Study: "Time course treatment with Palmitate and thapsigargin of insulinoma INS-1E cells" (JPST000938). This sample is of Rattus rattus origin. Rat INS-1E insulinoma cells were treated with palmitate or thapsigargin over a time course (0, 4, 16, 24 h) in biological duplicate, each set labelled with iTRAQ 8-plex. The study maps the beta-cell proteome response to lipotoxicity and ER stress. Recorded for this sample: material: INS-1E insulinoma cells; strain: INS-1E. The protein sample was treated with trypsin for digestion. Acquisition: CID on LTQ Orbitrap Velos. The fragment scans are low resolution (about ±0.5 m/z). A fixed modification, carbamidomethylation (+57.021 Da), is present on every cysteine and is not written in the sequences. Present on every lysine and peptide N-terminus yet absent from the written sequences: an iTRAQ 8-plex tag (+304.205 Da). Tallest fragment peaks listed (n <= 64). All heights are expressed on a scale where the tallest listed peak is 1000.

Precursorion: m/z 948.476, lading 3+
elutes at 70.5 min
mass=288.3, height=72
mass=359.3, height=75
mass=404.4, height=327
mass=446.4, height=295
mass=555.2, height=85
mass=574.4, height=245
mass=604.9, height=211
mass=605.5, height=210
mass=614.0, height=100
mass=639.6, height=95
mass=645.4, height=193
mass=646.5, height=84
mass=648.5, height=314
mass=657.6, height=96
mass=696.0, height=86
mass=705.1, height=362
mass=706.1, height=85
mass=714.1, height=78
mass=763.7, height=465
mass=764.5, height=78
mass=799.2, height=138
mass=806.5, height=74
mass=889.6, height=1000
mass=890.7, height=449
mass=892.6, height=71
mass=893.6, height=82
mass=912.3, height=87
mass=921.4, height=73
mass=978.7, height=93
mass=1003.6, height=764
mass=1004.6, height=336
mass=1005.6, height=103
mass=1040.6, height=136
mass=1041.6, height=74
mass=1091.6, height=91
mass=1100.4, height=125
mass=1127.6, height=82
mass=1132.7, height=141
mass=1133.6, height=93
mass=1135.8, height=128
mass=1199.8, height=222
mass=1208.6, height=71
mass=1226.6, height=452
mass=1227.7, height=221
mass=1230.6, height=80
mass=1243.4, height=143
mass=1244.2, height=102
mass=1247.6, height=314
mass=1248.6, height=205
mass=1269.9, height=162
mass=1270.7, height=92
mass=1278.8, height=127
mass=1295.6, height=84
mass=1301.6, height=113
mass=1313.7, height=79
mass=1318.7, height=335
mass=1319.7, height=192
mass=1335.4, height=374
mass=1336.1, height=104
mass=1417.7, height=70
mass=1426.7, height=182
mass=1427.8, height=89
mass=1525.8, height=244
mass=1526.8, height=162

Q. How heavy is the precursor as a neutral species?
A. Multiplying (m/z − 1.00728) by 3 gives a neutral mass of 2842.406 Da.

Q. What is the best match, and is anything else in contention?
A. VSNSGGSM(ox)SVSLVADENPFAQSALR (99%)

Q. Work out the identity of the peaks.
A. y8 889.6, y9 1003.6, b13++ 763.7, b10 1226.6, y8 M+1 890.7, b24++ 1335.4, b12-H2O++ 705.1, y9 M+1 1004.6, y12 1318.7, b1 404.4, y11 1247.6, y4 446.4, y5 574.4, b13 1525.8, b21++ 1199.8, b10 M+1 1227.7, b3 605.5, y11 M+1 1248.6, y6 645.4, y12 M+1 1319.7, b12 1426.7, b13 M+1 1526.8, b22++ 1243.4, y10 1132.7, b14++ 799.2, b8 1040.6, b20++ 1135.8, b23++ 1278.8, b19++ 1100.4, y12-NH3 1301.6, b10++ 614.0, b11++ 657.6, y10 M+1 1133.6, b12 M+1 1427.8, y6 M+1 646.5, b11-H2O 1295.6, b7 or y17-H2O++ 893.6, b9 1127.6, y11-NH3 1230.6, b11 1313.7, b12++ 714.1, y3 359.3, b8 M+1 1041.6, b6 806.5, b16++ 921.4, y2 288.3, b10-H2O 1208.6, y13 1417.7

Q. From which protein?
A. Gelsolin (Gsn, Q68FP1, Rattus norvegicus), residues 301 to 325.

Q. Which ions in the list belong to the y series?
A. y2, y3, y4, y5, y6, y8, y9, y10, y11, y12 and y13.

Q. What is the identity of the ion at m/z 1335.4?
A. That peak, m/z 1335.4, is b24++: the first 24 residues (VSNSGGSMSVSLVADENPFAQSAL), charge 2+.